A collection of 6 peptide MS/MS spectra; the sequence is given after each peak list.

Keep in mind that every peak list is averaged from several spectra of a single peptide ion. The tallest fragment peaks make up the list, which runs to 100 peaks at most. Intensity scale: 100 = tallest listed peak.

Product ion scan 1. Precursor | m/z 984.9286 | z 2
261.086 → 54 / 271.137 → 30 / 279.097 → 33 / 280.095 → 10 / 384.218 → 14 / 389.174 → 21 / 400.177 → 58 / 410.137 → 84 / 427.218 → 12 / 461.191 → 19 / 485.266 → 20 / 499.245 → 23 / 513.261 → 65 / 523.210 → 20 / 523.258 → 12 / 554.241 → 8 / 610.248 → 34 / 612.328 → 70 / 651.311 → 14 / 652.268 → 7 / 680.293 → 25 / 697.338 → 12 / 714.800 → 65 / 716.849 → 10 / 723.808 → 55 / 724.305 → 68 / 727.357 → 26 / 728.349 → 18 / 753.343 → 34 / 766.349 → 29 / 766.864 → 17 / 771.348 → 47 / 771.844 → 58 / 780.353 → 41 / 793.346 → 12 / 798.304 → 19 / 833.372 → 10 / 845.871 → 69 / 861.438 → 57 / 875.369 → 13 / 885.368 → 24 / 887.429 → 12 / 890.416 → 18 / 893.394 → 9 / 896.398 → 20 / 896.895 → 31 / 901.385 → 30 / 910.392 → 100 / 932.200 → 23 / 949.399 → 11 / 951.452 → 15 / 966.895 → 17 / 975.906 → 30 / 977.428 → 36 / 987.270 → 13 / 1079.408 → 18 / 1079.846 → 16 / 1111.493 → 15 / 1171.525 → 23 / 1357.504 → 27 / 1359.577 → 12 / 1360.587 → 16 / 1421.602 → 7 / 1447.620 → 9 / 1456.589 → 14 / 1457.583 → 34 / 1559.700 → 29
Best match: AQAELVDYHGSGMSIMEM, probability 0.99
Modifications: none; Elemental formula: C82H129N21O29S3
Explained peaks: b17^2 at 910.392, y3 at 410.137, b6 at 612.328, b16^2 at 845.871, b14^2 13C at 724.305, b5 at 513.261, b14-H2O^2 at 714.800, b15-NH3^2 at 771.844, b4 at 400.177, b14^2 at 723.808, y2-H2O at 261.086, b15-H2O^2 at 771.348, b15^2 at 780.353, y5 at 610.248, y2 at 279.097, b17-H2O^2 at 901.385, b3 at 271.137, precursor-H2O^2 at 975.906, b15 at 1559.700, y12 at 1357.504, b7 at 727.357, b13^2 at 680.293, b11 at 1171.525, int GMSI at 389.174, a5 at 485.266, y7 at 798.304, b8 at 890.416, b7 13C at 728.349, y10 at 1079.408, b13 13C at 1360.587, y13 at 1456.589, b13 at 1359.577, y17^2 at 949.399, y2 13C at 280.095

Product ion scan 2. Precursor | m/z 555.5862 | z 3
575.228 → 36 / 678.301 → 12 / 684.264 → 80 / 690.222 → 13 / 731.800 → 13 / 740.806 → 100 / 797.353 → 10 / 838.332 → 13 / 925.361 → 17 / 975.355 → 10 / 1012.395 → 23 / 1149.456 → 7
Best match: ALISMHSSC(+57.02)GDVMEK, probability 0.99
Modifications: carbamidomethylation on C9; Elemental formula: C67H113N19O24S3
Explained peaks: y13^2 at 740.806, y12^2 at 684.264, y10^2 at 575.228, y9 at 1012.395, y8 at 925.361, y7 at 838.332, y13-H2O^2 at 731.800, y6 at 678.301, y14^2 at 797.353, y10 at 1149.456

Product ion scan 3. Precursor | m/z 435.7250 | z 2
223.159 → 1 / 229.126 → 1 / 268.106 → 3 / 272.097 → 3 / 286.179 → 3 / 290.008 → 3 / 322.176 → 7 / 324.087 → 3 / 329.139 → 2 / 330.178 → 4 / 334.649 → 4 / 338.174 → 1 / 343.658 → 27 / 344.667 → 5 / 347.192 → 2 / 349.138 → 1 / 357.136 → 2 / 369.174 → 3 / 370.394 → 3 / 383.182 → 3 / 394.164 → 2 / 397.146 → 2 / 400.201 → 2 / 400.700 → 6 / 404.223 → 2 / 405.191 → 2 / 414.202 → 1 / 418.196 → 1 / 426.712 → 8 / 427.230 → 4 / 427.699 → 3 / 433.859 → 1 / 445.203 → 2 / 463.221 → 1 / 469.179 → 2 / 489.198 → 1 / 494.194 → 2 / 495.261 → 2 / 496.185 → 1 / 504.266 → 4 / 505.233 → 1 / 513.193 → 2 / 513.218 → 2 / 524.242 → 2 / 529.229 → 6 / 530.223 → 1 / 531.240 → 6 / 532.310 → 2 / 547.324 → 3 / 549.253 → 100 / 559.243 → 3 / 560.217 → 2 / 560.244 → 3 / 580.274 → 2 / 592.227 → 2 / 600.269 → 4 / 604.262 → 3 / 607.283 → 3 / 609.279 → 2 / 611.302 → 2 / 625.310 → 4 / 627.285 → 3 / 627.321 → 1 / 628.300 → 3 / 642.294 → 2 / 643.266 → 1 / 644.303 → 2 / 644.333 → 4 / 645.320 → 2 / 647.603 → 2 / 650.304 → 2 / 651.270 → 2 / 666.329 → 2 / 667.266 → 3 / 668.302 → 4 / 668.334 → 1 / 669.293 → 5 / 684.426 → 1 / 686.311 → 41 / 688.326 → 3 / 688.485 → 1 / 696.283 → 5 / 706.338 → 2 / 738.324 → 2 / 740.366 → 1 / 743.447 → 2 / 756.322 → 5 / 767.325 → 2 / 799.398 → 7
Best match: ALHDSTAR, probability 0.98
Modifications: none; Elemental formula: C35H59N13O13
Explained peaks: y5 at 549.253, y6 at 686.311, y6^2 at 343.658, precursor-H2O^2 at 426.712, b3 at 322.176, y7 at 799.398, y5-H2O at 531.240, y6-NH3 at 669.293, y6-H2O^2 at 334.649, y6-H2O at 668.302, y3-NH3 at 330.178, b6-H2O at 607.283, y7^2 at 400.201, y3 at 347.192, b5 at 524.242, y2-NH3 at 229.126

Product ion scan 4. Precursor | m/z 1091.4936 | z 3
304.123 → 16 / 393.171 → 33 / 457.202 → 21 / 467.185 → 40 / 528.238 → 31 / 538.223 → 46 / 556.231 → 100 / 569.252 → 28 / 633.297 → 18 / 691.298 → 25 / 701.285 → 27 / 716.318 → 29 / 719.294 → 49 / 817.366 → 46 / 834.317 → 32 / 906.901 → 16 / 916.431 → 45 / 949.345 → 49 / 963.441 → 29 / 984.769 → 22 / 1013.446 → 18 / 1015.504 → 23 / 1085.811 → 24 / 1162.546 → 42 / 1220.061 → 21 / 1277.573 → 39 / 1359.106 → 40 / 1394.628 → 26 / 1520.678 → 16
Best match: AYSYAYDDPTSILTC(+57.02)SAGASYVVTFC(+57.02)PHR, probability 0.90
Modifications: carbamidomethylation on C15 and carbamidomethylation on C26; Elemental formula: C145H210N36O47S2
Explained peaks: b5 at 556.231, b6 at 719.294, b8 at 949.345, b5-H2O at 538.223, y6 at 817.366, y7 at 916.431, y21^2 at 1162.546, b4-H2O at 467.185, y24^2 at 1359.106, y23^2 at 1277.573, b7 at 834.317, a5 at 528.238, y5 at 716.318, y17^2 at 963.441, y4 at 569.252, b6-H2O at 701.285, y25^2 at 1394.628, a6 at 691.298, precursor-NH3^3 at 1085.811, y8 at 1015.504, y22^2 at 1220.061, y10^2 at 633.297, y27^3 at 1013.446, y16^2 at 906.901, b3-H2O at 304.123

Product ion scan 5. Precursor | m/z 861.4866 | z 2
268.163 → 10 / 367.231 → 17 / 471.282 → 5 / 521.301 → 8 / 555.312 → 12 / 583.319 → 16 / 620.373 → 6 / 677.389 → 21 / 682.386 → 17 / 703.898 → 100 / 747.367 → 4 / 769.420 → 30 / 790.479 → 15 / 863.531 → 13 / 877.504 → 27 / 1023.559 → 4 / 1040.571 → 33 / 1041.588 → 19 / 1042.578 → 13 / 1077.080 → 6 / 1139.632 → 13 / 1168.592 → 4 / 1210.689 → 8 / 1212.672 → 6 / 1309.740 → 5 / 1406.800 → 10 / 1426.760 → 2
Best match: ALMPVAVYSIGVLFNK, probability 0.99
Modifications: none; Elemental formula: C82H132N18O20S
Explained peaks: y13^2 at 703.898, y9 at 1040.571, y14^2 at 769.420, y8 at 877.504, y6 at 677.389, y9 13C at 1041.588, int PVAV at 367.231, b7 at 682.386, b6 at 583.319, y7 at 790.479, y9 13C2 at 1042.578, y10 at 1139.632, int PVA at 268.163, y13 at 1406.800, y4 at 521.301, y11 at 1210.689, y5 at 620.373, y12 at 1309.740, y9-NH3 at 1023.559

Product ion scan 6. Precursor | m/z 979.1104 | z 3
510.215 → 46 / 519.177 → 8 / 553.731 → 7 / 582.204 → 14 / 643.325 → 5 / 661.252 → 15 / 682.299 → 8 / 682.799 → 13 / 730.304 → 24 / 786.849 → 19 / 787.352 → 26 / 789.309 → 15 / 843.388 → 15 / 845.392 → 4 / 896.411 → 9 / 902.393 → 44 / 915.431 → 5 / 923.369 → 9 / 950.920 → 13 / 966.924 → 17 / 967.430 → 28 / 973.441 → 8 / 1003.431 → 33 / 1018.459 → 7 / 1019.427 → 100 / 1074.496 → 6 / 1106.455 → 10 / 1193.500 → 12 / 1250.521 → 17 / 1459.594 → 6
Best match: ATAC(+57.02)DAAQLTPC(+57.02)AGAIIGSSPPTAAC(+57.02)C(+57.02)SR, probability 0.90
Modifications: carbamidomethylation on C4, carbamidomethylation on C12, carbamidomethylation on C26 and carbamidomethylation on C27; Elemental formula: C117H195N37O43S4
Explained peaks: y9 at 1019.427, y9^2 at 510.215, b9 at 902.393, b10 at 1003.431, y19^2 13C at 967.430, y19^2 at 966.924, b8 at 789.309, b7 at 661.252, y4 at 582.204, y13^2 13C at 682.799, y10 at 1106.455, y13^2 at 682.299, b5 at 519.177, y10^2 at 553.731, b15 at 1459.594

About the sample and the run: This one is from Zea mays. How were the ions fragmented? By CID.